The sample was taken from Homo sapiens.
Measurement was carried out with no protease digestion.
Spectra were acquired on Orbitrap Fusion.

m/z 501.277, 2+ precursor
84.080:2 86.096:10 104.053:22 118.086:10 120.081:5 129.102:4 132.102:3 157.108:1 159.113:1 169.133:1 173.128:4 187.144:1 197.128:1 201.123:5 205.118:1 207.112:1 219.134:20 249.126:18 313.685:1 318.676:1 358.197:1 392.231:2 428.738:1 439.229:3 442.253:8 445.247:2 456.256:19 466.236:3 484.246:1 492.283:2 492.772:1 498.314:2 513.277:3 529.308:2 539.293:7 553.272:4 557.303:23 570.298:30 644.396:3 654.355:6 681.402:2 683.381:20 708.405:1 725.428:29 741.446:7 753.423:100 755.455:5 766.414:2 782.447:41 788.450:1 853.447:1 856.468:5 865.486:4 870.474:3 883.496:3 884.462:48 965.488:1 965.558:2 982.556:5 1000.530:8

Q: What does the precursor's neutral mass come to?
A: 1000.539 Da, where the mass equals 2 times (m/z − 1.00728).

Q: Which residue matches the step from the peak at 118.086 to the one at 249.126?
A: Spacing 131.040 -> methionine (M), residue mass 131.040.

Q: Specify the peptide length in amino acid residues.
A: 9 residues long.

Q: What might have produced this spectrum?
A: RALDTPVMV [99%]

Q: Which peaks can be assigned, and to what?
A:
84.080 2 ?
86.096 10 imm(L/I)
104.053 22 imm(M)
118.086 10 y1
120.081 5 ?
129.102 4 ?
132.102 3 ?
157.108 1 ?
159.113 1 ?
169.133 1 int PV-CO
173.128 4 ?
187.144 1 ?
197.128 1 int PV
201.123 5 ?
205.118 1 ?
207.112 1 ?
219.134 20 ?
249.126 18 y2
313.685 1 ?
318.676 1 b6-H2O^2+
358.197 1 ?
392.231 2 ?
428.738 1 ?
439.229 3 b4-NH3
442.253 8 ?
445.247 2 y4
456.256 19 b4
466.236 3 ?
484.246 1 ?
492.283 2 ?
492.772 1 ?
498.314 2 ?
513.277 3 ?
529.308 2 a5
539.293 7 b5-H2O
553.272 4 ?
557.303 23 b5
570.298 30 ?
644.396 3 ?
654.355 6 b6
681.402 2 ?
683.381 20 ?
708.405 1 ?
725.428 29 a7
741.446 7 ?
753.423 100 b7
755.455 5 ?
766.414 2 ?
782.447 41 ?
788.450 1 ?
853.447 1 ?
856.468 5 a8
865.486 4 ?
870.474 3 ?
883.496 3 ?
884.462 48 b8
965.488 1 ?
965.558 2 ?
982.556 5 ?
1000.530 8 ?